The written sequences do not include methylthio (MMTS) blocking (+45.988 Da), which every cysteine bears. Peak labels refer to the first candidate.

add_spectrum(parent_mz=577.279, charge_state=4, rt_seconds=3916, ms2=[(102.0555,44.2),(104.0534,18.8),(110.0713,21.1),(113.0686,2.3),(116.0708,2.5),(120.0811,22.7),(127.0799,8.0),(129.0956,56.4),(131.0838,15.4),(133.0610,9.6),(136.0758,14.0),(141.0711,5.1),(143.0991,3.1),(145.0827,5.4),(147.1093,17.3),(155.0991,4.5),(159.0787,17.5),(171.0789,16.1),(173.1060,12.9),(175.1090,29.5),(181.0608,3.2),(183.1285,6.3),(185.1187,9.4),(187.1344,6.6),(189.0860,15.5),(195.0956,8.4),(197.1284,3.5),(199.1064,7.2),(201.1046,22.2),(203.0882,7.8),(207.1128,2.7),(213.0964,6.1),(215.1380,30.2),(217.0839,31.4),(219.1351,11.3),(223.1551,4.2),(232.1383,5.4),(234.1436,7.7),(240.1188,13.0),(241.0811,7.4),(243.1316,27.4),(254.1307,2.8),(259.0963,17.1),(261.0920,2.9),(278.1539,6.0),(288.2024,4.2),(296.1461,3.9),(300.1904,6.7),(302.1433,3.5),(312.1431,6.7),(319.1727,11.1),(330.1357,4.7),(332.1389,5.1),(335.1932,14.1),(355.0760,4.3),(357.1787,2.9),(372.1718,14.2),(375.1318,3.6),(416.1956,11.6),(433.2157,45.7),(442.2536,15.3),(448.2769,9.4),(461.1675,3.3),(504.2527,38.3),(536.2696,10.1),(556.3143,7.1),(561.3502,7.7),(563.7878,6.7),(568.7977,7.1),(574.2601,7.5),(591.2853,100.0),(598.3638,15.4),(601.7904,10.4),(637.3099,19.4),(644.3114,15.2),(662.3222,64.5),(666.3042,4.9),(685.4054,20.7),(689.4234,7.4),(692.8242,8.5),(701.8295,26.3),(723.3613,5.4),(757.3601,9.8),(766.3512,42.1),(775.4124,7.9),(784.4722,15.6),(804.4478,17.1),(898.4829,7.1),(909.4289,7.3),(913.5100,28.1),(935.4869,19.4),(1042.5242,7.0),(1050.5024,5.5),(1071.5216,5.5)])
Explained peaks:
m/z 232.1383: y2 +GR
m/z 319.1727: y3 +S
m/z 433.2157: y4 +N
m/z 504.2527: y5 +A
m/z 591.2853: y6 +S
m/z 296.1461: y6++
m/z 662.3222: y7 +A
m/z 775.4124: y8 +L
m/z 556.3143: b5
m/z 536.2696: b9++
m/z 601.7904: b10++ +M
m/z 637.3099: b11++ +A
m/z 701.8295: b12++ +E
m/z 766.3512: b13++ +E
m/z 302.1433: y3-NH3
m/z 574.2601: y6-NH3
m/z 644.3114: y7-H2O
m/z 120.0811: b2-H2O++
m/z 692.8242: b12-H2O++
m/z 461.1675: internal EEMA
m/z 102.0555: E immonium
m/z 104.0534: M immonium
Possible peptides:
1) KQADLEKEEMAEELASANSGR, probability 99%
Modified residues: none | Molecular formula: C93H156N28O38S | Explained intensity: 39% | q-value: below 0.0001 | Observed mass: 2305.087 Da

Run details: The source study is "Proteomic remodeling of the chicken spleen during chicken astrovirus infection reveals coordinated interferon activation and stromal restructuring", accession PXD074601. The sample is from Gallus gallus. Sample conditions: strain: specific-pathogen-free White Leghorn; material: spleen; time: 4 days post-infection. The digestion used trypsin. The mass spectrometer used for acquisition was Q Exactive.